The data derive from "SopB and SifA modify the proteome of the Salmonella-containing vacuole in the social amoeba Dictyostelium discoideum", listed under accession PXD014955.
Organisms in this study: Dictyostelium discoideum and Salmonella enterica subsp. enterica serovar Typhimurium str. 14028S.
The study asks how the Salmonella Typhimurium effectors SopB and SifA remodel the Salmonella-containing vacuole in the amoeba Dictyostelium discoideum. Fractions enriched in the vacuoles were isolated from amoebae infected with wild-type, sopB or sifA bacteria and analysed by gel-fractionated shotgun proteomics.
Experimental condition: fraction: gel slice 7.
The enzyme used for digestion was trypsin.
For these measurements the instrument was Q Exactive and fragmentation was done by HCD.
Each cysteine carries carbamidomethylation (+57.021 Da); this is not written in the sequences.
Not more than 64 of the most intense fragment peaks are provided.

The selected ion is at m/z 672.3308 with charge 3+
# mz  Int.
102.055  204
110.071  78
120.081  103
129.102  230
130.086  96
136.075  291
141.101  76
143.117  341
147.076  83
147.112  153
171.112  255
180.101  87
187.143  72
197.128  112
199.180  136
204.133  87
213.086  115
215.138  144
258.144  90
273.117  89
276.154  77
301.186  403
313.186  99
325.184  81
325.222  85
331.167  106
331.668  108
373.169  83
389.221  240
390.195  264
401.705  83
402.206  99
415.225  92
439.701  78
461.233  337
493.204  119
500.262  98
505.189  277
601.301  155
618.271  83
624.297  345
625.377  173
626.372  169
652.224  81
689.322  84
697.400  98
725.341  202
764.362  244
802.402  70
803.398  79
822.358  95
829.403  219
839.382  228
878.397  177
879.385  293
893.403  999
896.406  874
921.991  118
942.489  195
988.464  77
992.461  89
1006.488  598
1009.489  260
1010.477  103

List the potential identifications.
KLM(+15.99)PDYEILGNTYANEK - almost certain, 99%

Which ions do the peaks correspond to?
[(102.055, "imm E"), (129.102, "y1-H2O"), (130.086, "y1-NH3"), (136.075, "imm Y"), (143.117, "int(LG-CO)"), (147.112, "y1"), (171.112, "int(LG)"), (213.086, "int(PD)"), (258.144, "y2-H2O"), (273.117, "int(GNT)"), (276.154, "y2"), (325.222, "b3-CH4SO"), (373.169, "y3-NH3"), (389.221, "b3"), (390.195, "y3"), (439.701, "y8-H2O^2"), (461.233, "y4"), (505.189, "int(PDYE)"), (601.301, "b5"), (618.271, "int(PDYEI)"), (624.297, "y5"), (725.341, "y6"), (764.362, "b6"), (822.358, "y7-NH3"), (829.403, "b7-CH4SO"), (839.382, "y7"), (878.397, "y8-H2O"), (879.385, "y8-NH3"), (893.403, "b7"), (896.406, "y8"), (942.489, "b8-CH4SO"), (992.461, "y9-NH3"), (1006.488, "b8"), (1009.489, "y9")]